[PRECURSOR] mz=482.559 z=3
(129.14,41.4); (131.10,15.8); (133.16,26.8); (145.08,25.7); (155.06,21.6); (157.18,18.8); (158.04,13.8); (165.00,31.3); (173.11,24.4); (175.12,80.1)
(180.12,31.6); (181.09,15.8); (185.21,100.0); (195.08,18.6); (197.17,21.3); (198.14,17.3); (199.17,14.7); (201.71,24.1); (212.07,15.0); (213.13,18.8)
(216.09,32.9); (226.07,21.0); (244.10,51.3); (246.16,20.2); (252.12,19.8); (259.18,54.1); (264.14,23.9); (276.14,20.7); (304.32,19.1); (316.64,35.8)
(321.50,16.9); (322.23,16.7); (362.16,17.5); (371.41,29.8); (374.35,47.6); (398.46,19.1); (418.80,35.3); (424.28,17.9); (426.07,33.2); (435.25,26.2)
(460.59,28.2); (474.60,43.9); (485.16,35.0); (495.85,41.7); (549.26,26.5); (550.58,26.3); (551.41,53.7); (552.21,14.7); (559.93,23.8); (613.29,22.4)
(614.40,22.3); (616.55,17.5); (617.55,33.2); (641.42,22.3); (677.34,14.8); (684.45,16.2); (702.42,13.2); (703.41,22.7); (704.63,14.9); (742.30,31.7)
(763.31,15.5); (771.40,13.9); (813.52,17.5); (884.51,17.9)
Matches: {"LVDQAGDDDDRAR": "very high"}
Mods: none
Elemental formula: C56H92N20O25
Calculated mass: 1444.6542 Da
Bond coverage: 10 of 12
Protein: Maltokinase (mak, A0R6D9)
Protein's organism: Mycolicibacterium smegmatis
Fragment assignments:
ion	m/z
a2	185.21
y1	175.12
y4^2	259.18
y6^2	374.35
y9^2	495.85
y5^2	316.64
y11^2	617.55
y8^2	460.59
y3^2	201.71
y10^2	559.93
y2	246.16
b2	213.13
y1-H2O	157.18
b2-H2O	195.08

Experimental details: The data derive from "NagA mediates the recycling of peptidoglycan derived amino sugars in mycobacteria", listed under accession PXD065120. The sample material stems from Mycolicibacterium smegmatis. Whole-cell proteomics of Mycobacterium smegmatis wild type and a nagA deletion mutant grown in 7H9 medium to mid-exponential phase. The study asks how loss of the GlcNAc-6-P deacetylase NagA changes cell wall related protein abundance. Sample details: material: whole cells; medium: Middlebrook 7H9; time: mid-exponential phase (OD600 0.8); genotype: nagA deletion mutant. Enzyme used for proteolysis: trypsin. Instrument of acquisition: Orbitrap Fusion. Low-resolution MS/MS; allow 0.5 m/z on fragment masses.